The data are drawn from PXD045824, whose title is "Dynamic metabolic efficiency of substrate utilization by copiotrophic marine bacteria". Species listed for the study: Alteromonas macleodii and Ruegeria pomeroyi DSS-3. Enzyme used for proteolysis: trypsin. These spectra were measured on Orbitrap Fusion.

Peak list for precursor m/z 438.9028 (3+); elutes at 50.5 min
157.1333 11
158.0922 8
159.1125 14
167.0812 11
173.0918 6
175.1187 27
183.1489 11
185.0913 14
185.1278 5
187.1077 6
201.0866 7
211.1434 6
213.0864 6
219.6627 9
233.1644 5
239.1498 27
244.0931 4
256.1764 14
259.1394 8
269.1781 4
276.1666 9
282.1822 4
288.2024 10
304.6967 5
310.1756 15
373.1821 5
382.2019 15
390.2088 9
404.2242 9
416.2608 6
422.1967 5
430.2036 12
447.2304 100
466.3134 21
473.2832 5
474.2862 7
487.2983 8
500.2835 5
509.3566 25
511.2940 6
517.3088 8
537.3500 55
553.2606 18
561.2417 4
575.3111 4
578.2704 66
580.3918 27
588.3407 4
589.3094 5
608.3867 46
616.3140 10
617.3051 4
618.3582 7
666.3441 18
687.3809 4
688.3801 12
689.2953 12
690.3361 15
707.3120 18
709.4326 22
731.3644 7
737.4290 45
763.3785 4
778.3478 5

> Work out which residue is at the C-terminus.
Arginine, i.e. R.

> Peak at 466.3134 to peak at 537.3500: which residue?
Measured gap 71.0366 versus residue mass 71.0371: a match to alanine (A).

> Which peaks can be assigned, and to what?
175.1187 (y1) | 276.1666 (y2) | 390.2088 (y3) | 447.2304 (y4) | 578.2704 (y5) | 707.3120 (y6) | 778.3478 (y7) | 256.1764 (b2) | 466.3134 (b4) | 537.3500 (b5) | 269.1781 (b5++) | 608.3867 (b6) | 304.6967 (b6++) | 737.4290 (b7) | 158.0922 (y1-NH3) | 259.1394 (y2-NH3) | 373.1821 (y3-NH3) | 430.2036 (y4-NH3) | 561.2417 (y5-NH3) | 689.2953 (y6-H2O) | 239.1498 (b2-NH3) | 509.3566 (a5) | 580.3918 (a6) | 709.4326 (a7) | 157.1333 (int. LA-CO) | 173.0918 (int. AE-CO) | 183.1489 (int. PL-CO) | 185.1278 (int. LA) | 201.0866 (int. AE) | 211.1434 (int. PL) | 282.1822 (int. PLA)

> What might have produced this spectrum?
{"VRPLAAEMGNTR": "secure"}

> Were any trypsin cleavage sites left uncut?
The peptide contains none.

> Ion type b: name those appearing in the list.
b2, b4, b5, b6 and b7.